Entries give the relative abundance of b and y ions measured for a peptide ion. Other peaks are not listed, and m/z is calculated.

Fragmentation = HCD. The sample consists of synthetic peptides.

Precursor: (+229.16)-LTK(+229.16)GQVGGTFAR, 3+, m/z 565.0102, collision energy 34
• 892.464:13 = y(9)
• 835.442:3 = y(8)
• 759.956:50 = b(11)^2+
• 724.437:49 = b(10)^2+
• 707.383:18 = y(7)
• 675.888:61 = y(11)^2+
• 650.903:87 = b(9)^2+
• 625.364:20 = y(10)^2+
• 608.315:40 = y(6)
• 600.379:35 = b(8)^2+
• 571.869:25 = b(7)^2+
• 543.358:60 = b(6)^2+
• 493.824:77 = b(5)^2+
• 444.302:11 = b(2)
• 429.794:14 = b(4)^2+
• 401.284:23 = b(3)^2+
• 393.224:5 = y(3)
• 343.254:39 = b(1)
• 246.156:5 = y(2)
• 175.119:100 = y(1)

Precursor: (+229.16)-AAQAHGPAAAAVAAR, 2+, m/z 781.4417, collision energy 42
• 1062.580:35 = y(12)
• 991.543:54 = y(11)
• 854.484:58 = y(10)
• 797.463:40 = y(9)
• 765.421:27 = b(6)
• 708.399:35 = b(5)
• 573.815:30 = b(11)^2+
• 571.340:75 = b(4)
• 538.296:68 = b(10)^2+
• 502.777:39 = b(9)^2+
• 500.303:100 = b(3)
• 467.259:43 = b(8)^2+
• 372.244:44 = b(2)
• 301.207:79 = b(1)
• 246.156:24 = y(2)
• 175.119:96 = y(1)

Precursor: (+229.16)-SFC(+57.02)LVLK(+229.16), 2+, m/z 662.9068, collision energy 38
• 1008.611:19 = y(6)
• 949.538:30 = b(6)
• 861.543:26 = y(5)
• 836.454:76 = b(5)
• 737.385:70 = b(4)
• 701.512:27 = y(4)
• 624.301:62 = b(3)
• 588.428:50 = y(3)
• 489.360:88 = y(2)
• 464.271:31 = b(2)
• 376.276:100 = y(1)
• 317.202:63 = b(1)

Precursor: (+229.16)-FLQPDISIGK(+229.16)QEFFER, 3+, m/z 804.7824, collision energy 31
• 1794.959:3 = y(13)
• 1469.795:3 = y(10)
• 1382.763:2 = y(9)
• 1269.679:8 = y(8)
• 1200.683:1 = b(9)
• 1143.661:3 = b(8)
• 1119.614:27 = b(15)^2+
• 1055.093:5 = b(14)^2+
• 1030.577:6 = b(7)
• 1018.554:23 = y(15)^2+
• 981.559:7 = b(13)^2+
• 962.012:11 = y(14)^2+
• 943.545:5 = b(6)
• 908.024:19 = b(12)^2+
• 897.983:48 = y(13)^2+
• 855.400:5 = y(6)
• 849.457:2 = y(12)^2+
• 843.503:6 = b(11)^2+
• 830.461:55 = b(5)
• 791.943:100 = y(11)^2+
• 779.474:8 = b(10)^2+
• 735.401:9 = y(10)^2+
• 727.341:3 = y(5)
• 691.885:7 = y(9)^2+
• 635.343:9 = y(8)^2+
• 618.381:41 = b(3)
• 606.832:3 = y(7)^2+
• 598.298:13 = y(4)
• 490.323:18 = b(2)
• 451.230:3 = y(3)
• 377.239:21 = b(1)
• 304.162:2 = y(2)
• 175.119:27 = y(1)

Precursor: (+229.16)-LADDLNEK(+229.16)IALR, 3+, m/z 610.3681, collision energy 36
• 1185.752:1 = y(8)
• 1072.668:2 = y(7)
• 1000.515:6 = b(7)
• 958.625:1 = y(6)
• 871.472:5 = b(6)
• 827.993:30 = b(11)^2+
• 771.451:33 = b(10)^2+
• 757.429:13 = b(5)
• 743.925:27 = y(11)^2+
• 735.932:20 = b(9)^2+
• 708.406:7 = y(10)^2+
• 679.390:36 = b(8)^2+
• 650.893:40 = y(9)^2+
• 644.345:73 = b(4)
• 593.379:100 = y(8)^2+
• 536.837:5 = y(7)^2+
• 529.318:33 = b(3)
• 479.816:5 = y(6)^2+
• 472.324:6 = y(4)
• 415.295:22 = y(5)^2+
• 414.291:9 = b(2)
• 359.240:7 = y(3)
• 343.254:19 = b(1)
• 288.203:5 = y(2)
• 175.119:63 = y(1)

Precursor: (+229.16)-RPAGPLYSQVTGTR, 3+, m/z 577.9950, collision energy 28
• 911.458:36 = y(8)
• 821.519:10 = b(6)
• 779.433:34 = b(13)^2+
• 748.395:80 = y(7)
• 700.398:25 = b(11)^2+
• 661.363:40 = y(6)
• 649.875:62 = b(10)^2+
• 600.340:100 = b(9)^2+
• 561.301:10 = y(10)^2+
• 536.311:53 = b(8)^2+
• 533.304:57 = y(5)
• 492.795:77 = b(7)^2+
• 434.236:65 = y(4)
• 411.263:48 = b(6)^2+
• 386.271:12 = b(1)
• 374.701:18 = y(7)^2+
• 354.721:21 = b(5)^2+
• 333.188:13 = y(3)
• 306.195:29 = b(4)^2+
• 277.684:8 = b(3)^2+
• 175.119:53 = y(1)

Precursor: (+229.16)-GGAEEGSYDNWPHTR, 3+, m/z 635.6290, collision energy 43
• 1209.522:5 = b(10)
• 1095.479:12 = b(9)
• 1088.491:4 = y(8)
• 980.452:3 = b(8)
• 925.427:11 = y(7)
• 817.389:25 = b(7)
• 810.401:15 = y(6)
• 730.357:35 = b(6)
• 696.358:15 = y(5)
• 673.335:30 = b(5)
• 544.293:72 = b(4)
• 510.278:100 = y(4)
• 415.250:46 = b(3)
• 413.226:24 = y(3)
• 344.213:14 = b(2)
• 287.192:6 = b(1)
• 276.167:22 = y(2)
• 255.643:7 = y(4)^2+
• 175.119:41 = y(1)

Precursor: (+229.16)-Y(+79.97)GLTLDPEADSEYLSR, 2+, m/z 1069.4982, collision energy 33
• 1665.797:1 = y(15)
• 1495.691:2 = y(13)
• 1394.643:1 = y(12)
• 1384.624:3 = b(10)
• 1281.559:3 = y(11)
• 1198.559:2 = b(8)
• 1166.532:43 = y(10)
• 1069.517:100 = b(7)
• 972.464:48 = b(6)
• 940.437:3 = y(8)
• 869.400:1 = y(7)
• 857.437:3 = b(5)
• 754.373:14 = y(6)
• 744.353:3 = b(4)
• 643.305:4 = b(3)
• 538.298:5 = y(4)
• 530.221:2 = b(2)
• 473.200:5 = b(1)
• 375.235:1 = y(3)
• 262.151:2 = y(2)
• 175.119:4 = y(1)

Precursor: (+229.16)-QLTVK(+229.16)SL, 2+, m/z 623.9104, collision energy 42
• 889.592:17 = y(6)
• 776.508:22 = y(5)
• 675.460:18 = y(4)
• 671.429:23 = b(4)
• 576.392:40 = y(3)
• 572.361:55 = b(3)
• 558.363:10 = b(6)^2+
• 514.847:13 = b(5)^2+
• 471.313:46 = b(2)
• 445.300:2 = y(6)^2+
• 358.229:100 = b(1)
• 219.134:2 = y(2)
• 132.102:1 = y(1)

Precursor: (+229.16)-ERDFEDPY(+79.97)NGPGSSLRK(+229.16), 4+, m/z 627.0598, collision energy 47
• 1144.664:2 = y(9)
• 1021.479:8 = b(6)
• 973.599:3 = y(7)
• 906.452:4 = b(5)
• 777.409:3 = b(4)
• 742.877:5 = y(11)^2+
• 630.341:4 = b(3)
• 572.835:12 = y(9)^2+
• 559.769:7 = b(7)^2+
• 515.814:13 = y(8)^2+
• 511.243:100 = b(6)^2+
• 487.303:10 = y(7)^2+
• 463.236:3 = y(10)^3+
• 453.730:36 = b(5)^2+
• 438.777:4 = y(6)^2+
• 410.266:3 = y(5)^2+
• 389.208:9 = b(4)^2+
• 376.276:36 = y(1)
• 366.750:4 = y(4)^2+
• 359.213:11 = b(1)
• 344.212:1 = y(8)^3+
• 323.234:3 = y(3)^2+
• 315.674:67 = b(3)^2+
• 258.161:14 = b(2)^2+

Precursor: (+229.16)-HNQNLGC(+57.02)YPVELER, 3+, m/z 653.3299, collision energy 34
• 1349.652:1 = y(11)
• 1235.609:4 = y(10)
• 1216.573:2 = b(8)
• 1122.525:32 = y(9)
• 1065.503:11 = y(8)
• 1053.510:5 = b(7)
• 905.473:21 = y(7)
• 893.479:13 = b(6)
• 836.458:7 = b(5)
• 742.409:100 = y(6)
• 723.374:23 = b(4)
• 645.357:13 = y(5)
• 609.331:13 = b(3)
• 546.288:16 = y(4)
• 527.258:7 = b(7)^2+
• 481.272:15 = b(2)
• 453.240:3 = y(7)^2+
• 447.243:29 = b(6)^2+
• 418.732:30 = b(5)^2+
• 417.246:12 = y(3)
• 371.708:20 = y(6)^2+
• 367.229:18 = b(1)
• 362.190:95 = b(4)^2+
• 305.169:34 = b(3)^2+
• 304.162:4 = y(2)
• 241.140:6 = b(2)^2+
• 175.119:15 = y(1)